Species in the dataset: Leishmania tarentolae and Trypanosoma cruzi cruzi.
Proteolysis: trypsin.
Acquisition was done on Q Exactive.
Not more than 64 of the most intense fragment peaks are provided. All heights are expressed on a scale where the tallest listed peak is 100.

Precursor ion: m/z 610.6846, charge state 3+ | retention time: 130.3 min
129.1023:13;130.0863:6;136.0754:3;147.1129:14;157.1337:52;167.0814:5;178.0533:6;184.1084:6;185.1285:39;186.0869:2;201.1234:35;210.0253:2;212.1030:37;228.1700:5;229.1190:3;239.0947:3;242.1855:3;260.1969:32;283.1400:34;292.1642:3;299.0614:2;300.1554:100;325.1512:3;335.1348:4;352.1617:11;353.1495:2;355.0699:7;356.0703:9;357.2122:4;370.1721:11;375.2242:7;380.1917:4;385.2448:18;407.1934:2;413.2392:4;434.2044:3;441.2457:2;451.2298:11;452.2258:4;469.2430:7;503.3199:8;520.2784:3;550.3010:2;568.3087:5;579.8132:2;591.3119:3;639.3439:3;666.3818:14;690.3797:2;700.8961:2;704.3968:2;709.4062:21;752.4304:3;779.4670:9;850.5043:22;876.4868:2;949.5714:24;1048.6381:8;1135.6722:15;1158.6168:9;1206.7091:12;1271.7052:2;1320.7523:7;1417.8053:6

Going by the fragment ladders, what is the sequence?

Precursor at m/z 610.6846 and 3+, hence neutral mass 1829.032 Da.

y series, reading in from the C-terminus, initial value water plus a proton (19.018):
y1 147.1129: +128.0951 = K
y2 260.1969: +113.0840 = L/I
y3 375.2242: +115.0273 = D
y4 503.3199: +128.0957 = K
y5 666.3818: +163.0619 = Y
y6 779.4670: +113.0852 = L/I
y7 850.5043: +71.0373 = A
y8 949.5714: +99.0671 = V
y9 1048.6381: +99.0667 = V
y10 1135.6722: +87.0341 = S
y11 1206.7091: +71.0369 = A
y12 1320.7523: +114.0432 = N
y13 1417.8053: +97.0530 = P
Final y -> MH+: 412.23 = a gap, left open

Here is the b series, read from the N-terminus and starting from a proton (1.007):
b2 185.1285: +184.1212 = a gap, perhaps A + L/I
b3 300.1554: +115.0269 = D
b4 413.2392: +113.0838 = L/I

These steps get as far as [184.1212]DLPNASVVALYKDLK, leaving the gaps open. L = Leu or Ile.

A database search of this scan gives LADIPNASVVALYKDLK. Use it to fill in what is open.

184.1212 Da is LA, whose residues add up to 184.121.
The peptide's calculated mass is 1829.030 Da.

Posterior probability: 0.99
Matched peaks: 147.1129 (y(1)); 260.1969 (y(2)); 375.2242 (y(3)); 503.3199 (y(4)); 666.3818 (y(5)); 779.4670 (y(6)); 850.5043 (y(7)); 949.5714 (y(8)); 1048.6381 (y(9)); 1135.6722 (y(10)); 1206.7091 (y(11)); 1320.7523 (y(12)); 1417.8053 (y(13)); 709.4062 (y(13)++); 185.1285 (b(2)); 300.1554 (b(3)); 413.2392 (b(4)); 129.1023 (y(1)-H2O); 130.0863 (y(1)-NH3); 242.1855 (y(2)-H2O); 357.2122 (y(3)-H2O); 700.8961 (y(13)-NH3++); 157.1337 (a(2)); 385.2448 (a(4)); 184.1084 (internal PN-CO); 186.0869 (internal NA); 201.1234 (internal DI-CO); 212.1030 (internal PN); 229.1190 (internal DI); 283.1400 (internal PNA); 292.1642 (internal YK); 370.1721 (internal PNAS); 407.1934 (internal YKD); 469.2430 (internal PNASV); 520.2784 (internal LYKD); 568.3087 (internal PNASVV); 136.0754 (imm Y)